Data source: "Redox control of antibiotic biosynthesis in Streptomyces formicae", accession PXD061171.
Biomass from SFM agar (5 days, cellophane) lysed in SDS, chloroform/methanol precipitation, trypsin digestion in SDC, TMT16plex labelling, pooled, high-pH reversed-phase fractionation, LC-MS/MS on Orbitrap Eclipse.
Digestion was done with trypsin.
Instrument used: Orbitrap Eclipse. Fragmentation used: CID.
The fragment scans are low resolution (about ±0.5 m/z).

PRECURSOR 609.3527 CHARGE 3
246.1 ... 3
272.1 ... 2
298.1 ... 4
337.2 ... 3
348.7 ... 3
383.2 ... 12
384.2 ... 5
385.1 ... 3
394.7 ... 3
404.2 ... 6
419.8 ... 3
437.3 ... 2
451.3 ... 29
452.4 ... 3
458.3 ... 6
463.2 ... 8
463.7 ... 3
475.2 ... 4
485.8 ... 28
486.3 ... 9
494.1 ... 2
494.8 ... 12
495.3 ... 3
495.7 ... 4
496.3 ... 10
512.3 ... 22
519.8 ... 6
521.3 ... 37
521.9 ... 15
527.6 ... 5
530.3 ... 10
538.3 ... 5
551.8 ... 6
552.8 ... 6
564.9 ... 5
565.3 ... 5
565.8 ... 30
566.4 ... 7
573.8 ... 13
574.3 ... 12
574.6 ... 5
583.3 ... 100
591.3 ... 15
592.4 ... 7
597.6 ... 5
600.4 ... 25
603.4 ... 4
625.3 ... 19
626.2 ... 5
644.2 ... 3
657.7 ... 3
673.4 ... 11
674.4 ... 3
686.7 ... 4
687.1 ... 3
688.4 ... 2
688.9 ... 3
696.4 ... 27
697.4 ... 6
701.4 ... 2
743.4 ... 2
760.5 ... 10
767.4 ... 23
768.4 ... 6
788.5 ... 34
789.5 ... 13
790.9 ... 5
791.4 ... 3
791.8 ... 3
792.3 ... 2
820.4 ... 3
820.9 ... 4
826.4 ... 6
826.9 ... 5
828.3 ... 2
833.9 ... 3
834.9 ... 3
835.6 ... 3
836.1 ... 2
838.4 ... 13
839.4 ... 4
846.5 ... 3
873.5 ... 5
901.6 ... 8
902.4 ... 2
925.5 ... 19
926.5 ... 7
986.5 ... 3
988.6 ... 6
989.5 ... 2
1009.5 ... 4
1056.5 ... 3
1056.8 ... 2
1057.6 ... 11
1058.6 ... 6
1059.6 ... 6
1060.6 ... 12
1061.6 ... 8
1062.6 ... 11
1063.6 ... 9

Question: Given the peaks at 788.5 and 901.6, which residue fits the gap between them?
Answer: Subtraction gives 113.1, which matches the residue mass of leucine or isoleucine (L/I) (113.1).

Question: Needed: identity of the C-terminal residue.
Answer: Arginine (R)

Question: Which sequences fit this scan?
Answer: [TMTpro]-VLGVDISAAALEHAR 99%

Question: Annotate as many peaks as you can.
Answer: y2 (246.1), y3 (383.2), b1 (404.2), b6^2+ (451.3), y9^2+ (463.2), b7-18^2+ (485.8), b7^2+ (494.8), y4 (512.3), y10^2+ (519.8), b8-18^2+ (521.3), b8^2+ (530.3), b9^2+ (565.8), b3 (574.3), y5 (625.3), y5 isotope (626.2), b4 (673.4), b4 isotope (674.4), y6 (696.4), y6 isotope (697.4), a5 (760.5), y7 (767.4), y7 isotope (768.4), b5 (788.5), b5 isotope (789.5), y8 (838.4), y8 isotope (839.4), b6 (901.6), b6 isotope (902.4), y9 (925.5), y9 isotope (926.5), b7 (988.6), b7 isotope (989.5)

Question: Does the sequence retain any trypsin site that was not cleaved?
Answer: No missed sites.

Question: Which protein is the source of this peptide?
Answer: Methyltransferase domain-containing protein (KY5_6798, A0A291QJY1), residues 74 to 88.

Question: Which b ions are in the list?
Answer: b1, b3, b4, b5, b6, b7, b8 and b9.

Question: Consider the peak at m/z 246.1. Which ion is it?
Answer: The annotation at m/z 246.1 is y2, which stands for the last 2 residues (AR), charge 1+.